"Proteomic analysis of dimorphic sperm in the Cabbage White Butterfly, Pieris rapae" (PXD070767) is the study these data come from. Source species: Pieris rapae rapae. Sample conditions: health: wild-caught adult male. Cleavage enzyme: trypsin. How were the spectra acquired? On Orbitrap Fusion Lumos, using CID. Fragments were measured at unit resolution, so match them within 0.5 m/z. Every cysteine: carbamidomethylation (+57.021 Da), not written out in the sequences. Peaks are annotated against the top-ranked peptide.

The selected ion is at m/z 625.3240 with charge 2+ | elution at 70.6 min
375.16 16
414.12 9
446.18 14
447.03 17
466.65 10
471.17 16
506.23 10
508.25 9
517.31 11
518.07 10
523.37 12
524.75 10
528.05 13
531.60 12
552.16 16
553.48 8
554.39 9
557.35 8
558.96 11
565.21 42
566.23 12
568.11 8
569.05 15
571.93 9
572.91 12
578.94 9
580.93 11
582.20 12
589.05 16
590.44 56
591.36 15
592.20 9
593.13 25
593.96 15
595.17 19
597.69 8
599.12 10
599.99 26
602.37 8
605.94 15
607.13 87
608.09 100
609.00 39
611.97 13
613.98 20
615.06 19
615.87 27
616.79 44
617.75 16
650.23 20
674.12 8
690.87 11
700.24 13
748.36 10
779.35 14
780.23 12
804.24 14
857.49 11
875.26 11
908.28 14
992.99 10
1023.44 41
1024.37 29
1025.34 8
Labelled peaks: 375.16 [y3], 446.18 [y4], 471.17 [b4], 582.20 [b5-H2O], 593.13 [y5], 650.23 [y6], 779.35 [y7], 804.24 [b7], 875.26 [b8], 908.28 [y8], 1023.44 [y9], 1024.37 [y9 iso1]
Plausible peptides:
* ILDEEGFASLR 99%
Modifications: none; Mass error: -1.3 ppm; Backbone bonds with an ion: 7 of 10; Order not fixed by the main ion series: S9-R11